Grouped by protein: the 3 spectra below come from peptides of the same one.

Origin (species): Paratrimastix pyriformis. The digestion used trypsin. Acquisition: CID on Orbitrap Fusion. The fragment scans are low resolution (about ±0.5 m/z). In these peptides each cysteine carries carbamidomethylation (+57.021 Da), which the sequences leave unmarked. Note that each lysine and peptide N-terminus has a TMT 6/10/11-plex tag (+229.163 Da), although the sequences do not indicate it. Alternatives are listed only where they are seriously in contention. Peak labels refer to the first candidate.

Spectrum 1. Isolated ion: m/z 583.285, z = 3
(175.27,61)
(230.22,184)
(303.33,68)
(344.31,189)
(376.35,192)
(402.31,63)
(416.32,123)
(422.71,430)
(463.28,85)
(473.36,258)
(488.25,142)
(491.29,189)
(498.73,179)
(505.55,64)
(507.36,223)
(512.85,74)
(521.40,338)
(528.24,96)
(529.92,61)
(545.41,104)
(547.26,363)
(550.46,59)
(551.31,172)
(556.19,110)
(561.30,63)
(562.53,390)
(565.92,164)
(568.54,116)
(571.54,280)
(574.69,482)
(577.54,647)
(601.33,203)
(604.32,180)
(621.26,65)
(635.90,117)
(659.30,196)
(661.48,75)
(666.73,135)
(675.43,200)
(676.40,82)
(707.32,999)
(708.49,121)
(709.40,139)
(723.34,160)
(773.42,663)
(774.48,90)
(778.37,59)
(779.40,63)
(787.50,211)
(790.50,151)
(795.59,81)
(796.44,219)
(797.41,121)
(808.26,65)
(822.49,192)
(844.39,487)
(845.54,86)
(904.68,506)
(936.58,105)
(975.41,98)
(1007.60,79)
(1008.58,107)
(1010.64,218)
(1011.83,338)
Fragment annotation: 175.27 (y1), 416.32 (y3), 547.26 (y4), 707.32 (y5), 844.39 (y6), 422.71 (y6^2), 975.41 (y7), 488.25 (y7^2), 545.41 (y8^2), 709.40 (y11^2), 402.31 (b2), 659.30 (b4), 773.42 (b5), 521.40 (b7^2), 601.33 (b8^2), 666.73 (b9^2), 723.34 (b10^2), 787.50 (b11^2), 778.37 (b11-18^2), 473.36 (b3 or y11^3), 577.54 (p-18^3), 708.49 (y5 iso1), 774.48 (b5 iso1), 845.54 (y6 iso1)
Top hit: TAAWNMHCMLQR - near certain, 99%

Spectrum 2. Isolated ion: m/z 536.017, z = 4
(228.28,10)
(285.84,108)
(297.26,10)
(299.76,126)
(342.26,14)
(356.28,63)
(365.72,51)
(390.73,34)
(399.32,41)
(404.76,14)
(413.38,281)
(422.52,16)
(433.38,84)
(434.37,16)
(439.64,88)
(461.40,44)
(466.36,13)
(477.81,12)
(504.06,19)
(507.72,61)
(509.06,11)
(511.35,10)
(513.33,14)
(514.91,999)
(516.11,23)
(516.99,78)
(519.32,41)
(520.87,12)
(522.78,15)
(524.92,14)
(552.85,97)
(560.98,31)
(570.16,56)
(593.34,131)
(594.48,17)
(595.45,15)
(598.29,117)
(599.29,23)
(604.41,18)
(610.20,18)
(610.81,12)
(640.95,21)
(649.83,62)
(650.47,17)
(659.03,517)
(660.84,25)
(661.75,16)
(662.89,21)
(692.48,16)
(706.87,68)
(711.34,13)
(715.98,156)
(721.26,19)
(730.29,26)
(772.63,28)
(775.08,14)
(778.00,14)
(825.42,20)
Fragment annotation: 433.38 (y2), 593.34 (y3), 730.29 (y4), 365.72 (y4^2), 552.85 (y7^2), 659.03 (y9^2), 439.64 (y9^3), 715.98 (y10^2), 772.63 (y11^2), 461.40 (b2), 598.29 (b3), 299.76 (b3^2), 356.28 (b4^2), 413.38 (b5^2), 519.32 (b7^2), 640.95 (b9-18^2), 434.37 (y2 iso1), 594.48 (y3 iso1), 599.29 (b3 iso1)
Top hit: CAHLNPDTCLHCGK - near certain, 99%

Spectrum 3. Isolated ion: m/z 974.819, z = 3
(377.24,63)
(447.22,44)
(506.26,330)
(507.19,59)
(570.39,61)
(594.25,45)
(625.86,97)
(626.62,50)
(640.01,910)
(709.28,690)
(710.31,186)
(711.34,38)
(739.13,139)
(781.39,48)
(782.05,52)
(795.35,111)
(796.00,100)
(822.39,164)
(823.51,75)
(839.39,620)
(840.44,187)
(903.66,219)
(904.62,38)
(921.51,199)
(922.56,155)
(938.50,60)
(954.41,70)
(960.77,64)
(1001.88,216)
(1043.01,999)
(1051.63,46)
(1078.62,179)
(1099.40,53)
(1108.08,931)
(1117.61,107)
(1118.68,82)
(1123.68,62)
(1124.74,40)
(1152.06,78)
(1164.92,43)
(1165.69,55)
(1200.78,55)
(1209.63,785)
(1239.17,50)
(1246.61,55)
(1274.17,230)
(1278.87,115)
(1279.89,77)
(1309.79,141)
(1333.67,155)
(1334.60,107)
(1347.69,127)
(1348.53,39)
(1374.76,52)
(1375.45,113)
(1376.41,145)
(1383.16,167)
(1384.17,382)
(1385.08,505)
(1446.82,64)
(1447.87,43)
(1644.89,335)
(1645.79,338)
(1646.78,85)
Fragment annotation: 377.24 (y3), 506.26 (y4), 839.39 (y7), 954.41 (y8), 1117.61 (y9), 1246.61 (y10), 1333.67 (y11), 1644.89 (y14), 1001.88 (y15^2), 447.22 (b2), 594.25 (b3), 709.28 (b4), 822.39 (b5), 921.51 (b6), 1278.87 (b7), 640.01 (b7^2), 739.13 (b9^2), 795.35 (b10^2), 903.66 (b12^2), 1043.01 (b14^2), 1374.76 (b20^2), 507.19 (y4 iso1), 710.31 (b4 iso1), 823.51 (b5 iso1), 840.44 (y7 iso1), 1118.68 (y9 iso1), 1279.89 (b7 iso1), 1334.60 (y11 iso1), 1645.79 (y14 iso1)
Top hit: GCFDLVKPTLSEYDAFDEAMR - near certain, 99%

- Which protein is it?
  dihydropyrimidine dehydrogenase (NADP(+)) (PAPYR_7651, A0ABQ8UI72).

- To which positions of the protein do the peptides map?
  GCFDLVKPTLSEYDAFDEAMR (57-77), TAAWNMHCMLQR (480-491), CAHLNPDTCLHCGK (899-912).

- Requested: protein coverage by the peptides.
  The protein has 1017 residues and they cover 47 of them (5%).